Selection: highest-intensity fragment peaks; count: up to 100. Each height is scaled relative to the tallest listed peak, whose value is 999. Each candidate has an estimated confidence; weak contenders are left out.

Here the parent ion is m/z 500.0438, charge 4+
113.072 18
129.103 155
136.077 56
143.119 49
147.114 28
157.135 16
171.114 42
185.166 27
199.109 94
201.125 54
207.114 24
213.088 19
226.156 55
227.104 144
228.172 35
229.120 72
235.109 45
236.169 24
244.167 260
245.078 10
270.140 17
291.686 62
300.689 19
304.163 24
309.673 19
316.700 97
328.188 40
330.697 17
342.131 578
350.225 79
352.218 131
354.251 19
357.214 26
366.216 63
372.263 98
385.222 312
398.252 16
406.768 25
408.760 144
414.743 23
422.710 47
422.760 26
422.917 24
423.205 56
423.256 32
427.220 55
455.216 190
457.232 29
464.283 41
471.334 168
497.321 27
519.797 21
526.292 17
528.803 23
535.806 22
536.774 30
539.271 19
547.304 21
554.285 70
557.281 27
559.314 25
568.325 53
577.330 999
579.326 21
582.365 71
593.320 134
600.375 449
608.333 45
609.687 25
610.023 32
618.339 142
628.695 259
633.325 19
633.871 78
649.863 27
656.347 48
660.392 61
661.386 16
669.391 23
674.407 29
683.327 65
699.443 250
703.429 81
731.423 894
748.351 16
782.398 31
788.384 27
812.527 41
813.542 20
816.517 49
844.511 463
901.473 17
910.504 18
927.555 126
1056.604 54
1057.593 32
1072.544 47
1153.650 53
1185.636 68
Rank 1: IGARVYALPEDLVEVKPK, very high, 99%
Mods: none; Formula: C92H153N23O26; Calculated monoisotopic mass: 1996.1357 Da; Precursor error: +5.2 ppm; Matched intensity: 85%; From protein: Plastin-3 (PLS3, P13797); Protein positions: 596-613; Observed mass: 1996.146 Da
Marked peaks:
147.11  y1
244.17  y2
372.26  y3
471.33  y4
236.17  y4^2+
600.38  y5
300.69  y5^2+
699.44  y6
350.23  y6^2+
812.53  y7
406.77  y7^2+
927.56  y8
464.28  y8^2+
1056.60  y9
528.80  y9^2+
1153.65  y10
577.33  y10^2+
385.22  y10^3+
633.87  y11^2+
422.92  y11^3+
669.39  y12^2+
609.69  y16^3+
628.70  y17^3+
171.11  b2
398.25  b4
497.32  b5
660.39  b6
330.70  b6^2+
731.42  b7
366.22  b7^2+
844.51  b8
422.76  b8^2+
535.81  b10^2+
1185.64  b11
593.32  b11^2+
649.86  b12^2+
129.10  y1-H2O
226.16  y2-H2O
354.25  y3-H2O
582.37  y5-H2O
291.69  y5-H2O^2+
519.80  y9-H2O^2+
568.33  y10-H2O^2+
357.21  b7-H2O^2+
143.12  a2
703.43  a7
816.52  a8
199.11  int PE-CO
201.13  int DL-CO
207.11  int YA-CO
227.10  int PE
228.17  int VK
229.12  int DL
235.11  int YA
245.08  int ED
328.19  int DLV
342.13  int PED
455.22  int LPED
457.23  int EDLV
554.29  int PEDLV
683.33  int PEDLVE
136.08  immonium Y
423.26  y11^3+ isotope
610.02  y16^3+ isotope

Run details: Sample origin: Homo sapiens. The proteins had been digested by trypsin. MS2 fragmentation method: HCD.